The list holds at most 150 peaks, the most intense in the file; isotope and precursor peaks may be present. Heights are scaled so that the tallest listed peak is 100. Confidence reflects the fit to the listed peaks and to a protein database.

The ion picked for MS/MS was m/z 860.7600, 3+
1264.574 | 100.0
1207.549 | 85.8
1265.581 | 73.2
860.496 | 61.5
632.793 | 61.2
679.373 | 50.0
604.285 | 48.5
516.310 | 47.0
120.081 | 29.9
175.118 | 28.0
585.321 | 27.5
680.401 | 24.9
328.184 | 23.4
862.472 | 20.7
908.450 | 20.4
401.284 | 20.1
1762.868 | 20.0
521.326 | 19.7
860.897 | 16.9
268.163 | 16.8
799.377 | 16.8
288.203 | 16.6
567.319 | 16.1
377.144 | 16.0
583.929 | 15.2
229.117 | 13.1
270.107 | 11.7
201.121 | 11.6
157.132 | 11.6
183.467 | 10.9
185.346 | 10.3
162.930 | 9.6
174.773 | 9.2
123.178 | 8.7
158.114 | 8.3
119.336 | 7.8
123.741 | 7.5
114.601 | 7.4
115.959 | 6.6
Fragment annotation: 175.118 y1 +R, 288.203 y2 +L, 401.284 y3 +I, 516.310 y4 +D, 679.373 y5 +Y, 908.450 y7 +ND, 1207.549 y10 +PDS, 604.285 y10++, 1264.574 y11 +G, 632.793 y11++, 585.321 b5, 567.319 b5-H2O, 680.401 b6-H2O, 201.121 int. DI-CO, 229.117 int. DI, 270.107 int. GPD, 328.184 int. DVI, 377.144 int. GDFG, 120.081 immonium F, 1265.581 y11 isotope
Proposed sequence: EKDVIILGDFGQGPDSNDYDILR isolated at M+1
Estimated confidence: 0.90
Could also be: nothing close
Molecular formula: C113H175N29O40 | Bond coverage: 9 of 22

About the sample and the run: Sample: Homo sapiens. Fragmentation used: HCD.